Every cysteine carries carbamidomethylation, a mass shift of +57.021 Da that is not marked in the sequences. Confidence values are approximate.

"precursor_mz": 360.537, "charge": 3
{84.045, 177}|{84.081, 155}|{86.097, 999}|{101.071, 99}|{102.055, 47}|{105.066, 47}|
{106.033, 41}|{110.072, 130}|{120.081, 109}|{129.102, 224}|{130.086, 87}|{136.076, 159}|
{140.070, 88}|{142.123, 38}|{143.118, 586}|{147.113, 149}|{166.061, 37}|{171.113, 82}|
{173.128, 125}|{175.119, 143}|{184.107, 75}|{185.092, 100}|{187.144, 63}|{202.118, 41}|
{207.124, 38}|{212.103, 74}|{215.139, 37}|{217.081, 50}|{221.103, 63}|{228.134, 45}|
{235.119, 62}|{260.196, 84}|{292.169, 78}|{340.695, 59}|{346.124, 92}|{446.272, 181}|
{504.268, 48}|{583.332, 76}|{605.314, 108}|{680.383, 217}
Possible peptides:
1. AVQTPHGTIR	99%
Modified residues: none; Chemical formula: C46H78N16O14; Monoisotopic mass: 1078.5883 Da; Explained intensity: 60%; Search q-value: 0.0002; From protein: Sarcosine dehydrogenase, mitochondrial isoform X1 (sardh, A0AC58GJ37); Location: 251-260; Neutral mass: 1078.589 Da; Order taken from the database: A1-V2, Q3-T4, G7-I9
Peak annotations: 84.045 [Q-NH3 immonium]; 86.097 [L/I immonium]; 101.071 [Q immonium]; 110.072 [H immonium]; 143.118 [a(2)]; 171.113 [b(2)]; 175.119 [y(1)]; 187.144 [int. TI-CO]; 207.124 [int. PH-CO]; 215.139 [int. TI]; 228.134 [int. VQ]; 235.119 [int. PH]; 292.169 [y(5)(2+)]; 340.695 [y(6)(2+)]; 446.272 [y(4)]; 583.332 [y(5)]; 680.383 [y(6)]

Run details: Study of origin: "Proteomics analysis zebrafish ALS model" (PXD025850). The analysed material came from Danio rerio. The sample: material: whole larvae; time: 6 days post fertilization. Proteolysis was carried out with trypsin. Instrument of acquisition: Q Exactive.